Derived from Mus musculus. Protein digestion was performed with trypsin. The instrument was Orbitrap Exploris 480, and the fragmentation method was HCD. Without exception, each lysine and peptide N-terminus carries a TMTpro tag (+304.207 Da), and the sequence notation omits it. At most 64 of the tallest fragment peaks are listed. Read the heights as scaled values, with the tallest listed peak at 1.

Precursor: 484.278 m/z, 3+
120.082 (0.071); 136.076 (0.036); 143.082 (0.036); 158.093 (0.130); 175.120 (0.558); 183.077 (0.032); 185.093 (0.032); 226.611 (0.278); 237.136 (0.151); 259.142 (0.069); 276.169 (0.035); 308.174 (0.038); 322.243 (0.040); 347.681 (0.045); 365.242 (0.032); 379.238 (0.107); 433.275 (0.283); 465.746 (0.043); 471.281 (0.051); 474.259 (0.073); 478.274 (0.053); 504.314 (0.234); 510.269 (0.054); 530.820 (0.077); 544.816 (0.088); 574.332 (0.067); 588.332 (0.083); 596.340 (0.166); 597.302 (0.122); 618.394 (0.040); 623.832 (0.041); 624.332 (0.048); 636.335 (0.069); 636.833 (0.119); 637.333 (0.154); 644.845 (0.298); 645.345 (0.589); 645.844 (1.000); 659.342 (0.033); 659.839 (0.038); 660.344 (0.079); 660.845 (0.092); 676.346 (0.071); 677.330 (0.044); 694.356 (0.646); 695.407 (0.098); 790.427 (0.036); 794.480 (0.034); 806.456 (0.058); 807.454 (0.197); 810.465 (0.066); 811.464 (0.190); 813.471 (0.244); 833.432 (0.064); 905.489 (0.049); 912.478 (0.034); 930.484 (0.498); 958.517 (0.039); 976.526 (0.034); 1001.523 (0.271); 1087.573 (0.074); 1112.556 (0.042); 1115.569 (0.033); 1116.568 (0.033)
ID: QAPRPSFSTR
Certainty: 0.99
Competing matches: none found
Modifications: only the fixed ones | Theoretical neutral mass: 1449.8013 Da | Bond coverage: 8 of 9 | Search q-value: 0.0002 | Organism: Mus musculus | Neutral mass: 1449.812 Da | Residues the ladder does not order: P3-R4
Ions assigned: imm(F) (120.082); y1-NH3 (158.093); y1 (175.120); int. PS (185.093); y2-NH3 (259.142); y2 (276.169); y6++ (347.681); b4++ (379.238); b1 (433.275); y8-NH3++ (465.746); b6++ (471.281); y8++ (474.259); precursor-H2O+++ (478.274); b2 (504.314); y4 (510.269); b7++ (544.816); b8++ (588.332); y5 (597.302); y6-H2O (676.346); y6-NH3 (677.330); y6 (694.356); y7-NH3 (833.432); y8-NH3 (930.484); y9-NH3 (1001.523)